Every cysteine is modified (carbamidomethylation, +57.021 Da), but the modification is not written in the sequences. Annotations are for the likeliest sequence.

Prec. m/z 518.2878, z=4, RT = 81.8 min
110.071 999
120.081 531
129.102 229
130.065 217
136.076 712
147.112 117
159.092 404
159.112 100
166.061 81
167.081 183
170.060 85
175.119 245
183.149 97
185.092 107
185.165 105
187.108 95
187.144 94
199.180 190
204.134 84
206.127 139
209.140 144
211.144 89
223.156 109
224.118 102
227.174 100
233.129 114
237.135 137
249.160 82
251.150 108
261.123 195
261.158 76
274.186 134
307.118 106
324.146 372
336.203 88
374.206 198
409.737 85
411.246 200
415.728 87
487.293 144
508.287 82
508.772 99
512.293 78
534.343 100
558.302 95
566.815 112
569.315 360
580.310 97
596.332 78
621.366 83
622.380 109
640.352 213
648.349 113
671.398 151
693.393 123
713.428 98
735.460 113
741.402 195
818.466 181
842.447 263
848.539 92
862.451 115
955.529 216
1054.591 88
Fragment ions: 175.119 = y1 +R, 274.186 = y2 +V, 411.246 = y3 +H, 206.127 = y3++, 512.293 = y4 +T, 569.315 = y5 +G, 640.352 = y6 +A, 741.402 = y7 +T, 842.447 = y8 +T, 955.529 = y9 +L, 1054.591 = y10 +V, 596.332 = y11++ +H, 324.146 = b2 +WH, 508.772 = b8++, 558.302 = b9++ +V, 110.071 = imm H, 159.092 = imm W
Sequence: WHIDTILHVLTTAGTHVR
Confidence in the match: secure
Could also be: none found
PTMs: none; Elemental formula: C94H148N28O25; Protein match: AP-1 complex subunit gamma-like 2 (AP1G2, O75843); Location: 418-435; Protein's organism: Homo sapiens; Residues whose order the peaks leave open: W1-H2, I3-L7

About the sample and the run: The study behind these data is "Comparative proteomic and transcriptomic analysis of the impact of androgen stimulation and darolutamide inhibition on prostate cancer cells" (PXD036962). The sample under study is from Homo sapiens. The sample: strain: VCaP; material: prostate cancer cell line. Proteins were subjected to digestion with trypsin. How were the spectra acquired? On Q Exactive Plus, using HCD.